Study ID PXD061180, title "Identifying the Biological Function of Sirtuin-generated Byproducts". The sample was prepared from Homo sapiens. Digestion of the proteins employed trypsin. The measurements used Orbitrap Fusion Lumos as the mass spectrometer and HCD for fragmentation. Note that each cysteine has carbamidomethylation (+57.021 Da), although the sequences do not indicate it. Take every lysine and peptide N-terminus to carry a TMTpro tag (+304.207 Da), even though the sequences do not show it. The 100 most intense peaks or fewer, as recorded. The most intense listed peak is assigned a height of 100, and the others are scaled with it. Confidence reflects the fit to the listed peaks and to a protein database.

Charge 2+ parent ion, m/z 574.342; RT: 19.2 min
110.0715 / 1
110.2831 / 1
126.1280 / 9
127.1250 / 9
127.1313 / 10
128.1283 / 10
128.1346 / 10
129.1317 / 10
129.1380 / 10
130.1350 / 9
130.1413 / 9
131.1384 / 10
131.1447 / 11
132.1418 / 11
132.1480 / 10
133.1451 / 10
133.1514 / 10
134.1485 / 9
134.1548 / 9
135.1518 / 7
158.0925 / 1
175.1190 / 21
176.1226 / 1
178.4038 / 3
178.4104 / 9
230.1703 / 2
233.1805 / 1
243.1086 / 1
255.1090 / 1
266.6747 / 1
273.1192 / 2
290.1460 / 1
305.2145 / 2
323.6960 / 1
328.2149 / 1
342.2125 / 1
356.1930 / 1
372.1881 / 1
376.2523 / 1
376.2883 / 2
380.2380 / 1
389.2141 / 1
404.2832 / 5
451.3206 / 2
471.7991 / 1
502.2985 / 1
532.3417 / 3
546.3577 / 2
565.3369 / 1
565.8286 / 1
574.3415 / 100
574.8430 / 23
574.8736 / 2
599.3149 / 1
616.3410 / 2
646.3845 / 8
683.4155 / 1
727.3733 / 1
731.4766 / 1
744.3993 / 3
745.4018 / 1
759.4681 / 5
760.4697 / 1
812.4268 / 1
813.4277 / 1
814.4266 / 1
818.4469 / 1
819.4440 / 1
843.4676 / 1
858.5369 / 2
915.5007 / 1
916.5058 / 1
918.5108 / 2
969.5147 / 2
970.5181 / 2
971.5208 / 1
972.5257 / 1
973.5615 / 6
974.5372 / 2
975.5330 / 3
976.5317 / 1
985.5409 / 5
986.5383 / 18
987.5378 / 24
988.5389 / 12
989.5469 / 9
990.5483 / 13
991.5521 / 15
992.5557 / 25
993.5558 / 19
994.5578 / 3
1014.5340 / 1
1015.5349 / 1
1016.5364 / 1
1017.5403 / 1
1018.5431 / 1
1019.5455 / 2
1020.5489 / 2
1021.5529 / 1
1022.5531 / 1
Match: VQNLVDR
Certainty: confident, 99%
Alternatives: none
Calculated monoisotopic mass: 1146.6682 Da
Share of listed intensity explained: 64%
Backbone bonds with an ion: 6 of 6
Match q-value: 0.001
Observed mass: 1146.669 Da
Residues the ladder does not order: none
Ions assigned: 126.1280 reporter, 127.1250 reporter, 127.1313 reporter, 128.1283 reporter, 128.1346 reporter, 129.1317 reporter, 129.1380 reporter, 130.1350 reporter, 130.1413 reporter, 131.1384 reporter, 131.1447 reporter, 132.1418 reporter, 132.1480 reporter, 133.1451 reporter, 133.1514 reporter, 134.1485 reporter, 134.1548 reporter, 135.1518 reporter, 158.0925 y1-NH3, 175.1190 y1, 176.1226 y1 13C, 273.1192 y2-NH3, 290.1460 y2, 305.2145 cleaved tag, 356.1930 QNL internal, 372.1881 y3-NH3, 376.2883 a1, 389.2141 y3, 404.2832 b1, 502.2985 y4, 532.3417 b2, 565.3369 parent-H2O++, 565.8286 parent-NH3++, 574.3415 parent++, 574.8430 parent++ 13C, 599.3149 y5-NH3, 616.3410 y5, 646.3845 b3, 727.3733 y6-NH3, 731.4766 a4, 744.3993 y6, 745.4018 y6 13C, 759.4681 b4, 760.4697 b4 13C, 858.5369 b5, 973.5615 b6